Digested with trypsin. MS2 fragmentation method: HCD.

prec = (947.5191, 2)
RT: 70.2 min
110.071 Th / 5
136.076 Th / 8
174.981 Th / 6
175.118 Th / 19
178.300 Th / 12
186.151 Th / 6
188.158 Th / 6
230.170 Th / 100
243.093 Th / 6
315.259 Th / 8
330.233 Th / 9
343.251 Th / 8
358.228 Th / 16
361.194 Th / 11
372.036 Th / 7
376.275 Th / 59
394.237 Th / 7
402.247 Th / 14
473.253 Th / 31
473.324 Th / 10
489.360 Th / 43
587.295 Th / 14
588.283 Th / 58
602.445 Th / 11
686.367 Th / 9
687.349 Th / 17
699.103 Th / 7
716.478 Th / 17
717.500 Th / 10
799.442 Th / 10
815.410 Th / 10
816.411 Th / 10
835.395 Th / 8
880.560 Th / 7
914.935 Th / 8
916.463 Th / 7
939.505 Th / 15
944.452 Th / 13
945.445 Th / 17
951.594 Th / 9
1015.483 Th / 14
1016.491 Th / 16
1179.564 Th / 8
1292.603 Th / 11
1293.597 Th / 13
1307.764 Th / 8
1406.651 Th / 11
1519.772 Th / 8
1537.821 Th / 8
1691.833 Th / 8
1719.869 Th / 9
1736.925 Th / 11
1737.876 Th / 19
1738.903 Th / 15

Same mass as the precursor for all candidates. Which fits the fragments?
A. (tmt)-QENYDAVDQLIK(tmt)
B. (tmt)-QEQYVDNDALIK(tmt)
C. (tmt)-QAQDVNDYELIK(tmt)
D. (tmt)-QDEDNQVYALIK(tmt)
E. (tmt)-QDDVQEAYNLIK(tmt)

Answer: E
Number of matched b and y ions: 5 for A, 5 for B, 5 for C, 6 for D and 12 for E.

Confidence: high
Peak assignments: 136.08: imm. Y, 230.17: intact tag, 330.23: a1, 358.23: b1, 376.28: y1, 473.25: b2, 489.36: y2, 588.28: b3, 602.45: y3, 687.35: b4, 716.48: y4, 815.41: b5, 816.41: b5 M+1, 944.45: b6, 1015.48: b7, 1016.49: b7 M+1, 1292.60: b9, 1293.60: b9 M+1, 1519.77: y11-17